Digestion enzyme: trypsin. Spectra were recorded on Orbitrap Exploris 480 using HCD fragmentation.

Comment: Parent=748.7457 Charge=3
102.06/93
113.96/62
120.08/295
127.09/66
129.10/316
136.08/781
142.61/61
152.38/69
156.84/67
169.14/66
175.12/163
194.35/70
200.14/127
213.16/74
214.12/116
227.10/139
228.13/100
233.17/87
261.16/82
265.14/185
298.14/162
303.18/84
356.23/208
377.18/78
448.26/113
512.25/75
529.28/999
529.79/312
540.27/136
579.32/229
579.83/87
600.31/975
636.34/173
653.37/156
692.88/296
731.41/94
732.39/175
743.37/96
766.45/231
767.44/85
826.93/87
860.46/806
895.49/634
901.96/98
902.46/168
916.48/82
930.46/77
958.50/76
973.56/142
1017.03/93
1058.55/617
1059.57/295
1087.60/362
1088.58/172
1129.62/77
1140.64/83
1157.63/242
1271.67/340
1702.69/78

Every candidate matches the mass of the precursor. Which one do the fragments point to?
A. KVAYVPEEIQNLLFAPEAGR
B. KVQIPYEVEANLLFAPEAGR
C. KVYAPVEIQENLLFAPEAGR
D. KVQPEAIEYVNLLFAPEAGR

D = KVQPEAIEYVNLLFAPEAGR. Matched b and y ions by option: 15 for A, 16 for B, 14 for C and 19 for D.

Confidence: high
Peak annotations: {"529.28": "y5", "600.31": "y6", "860.46": "y8", "136.08": "immonium Y", "895.49": "b8", "1058.55": "b9", "1087.60": "y10", "1271.67": "b11", "529.79": "b9(2+)", "692.88": "b12(2+)", "120.08": "immonium F", "1157.63": "b10", "766.45": "b7", "579.32": "b10(2+)", "356.23": "b3", "265.14": "y5(2+)", "636.34": "b11(2+)", "175.12": "y1", "298.14": "internal PEA", "653.37": "b6", "973.56": "y9", "227.10": "internal PE", "540.27": "internal PEAIE", "200.14": "internal VQ-28", "214.12": "internal VN", "228.13": "internal VQ", "102.06": "immonium E", "303.18": "y3", "261.16": "internal LF", "377.18": "internal YVN", "512.25": "y5-17"}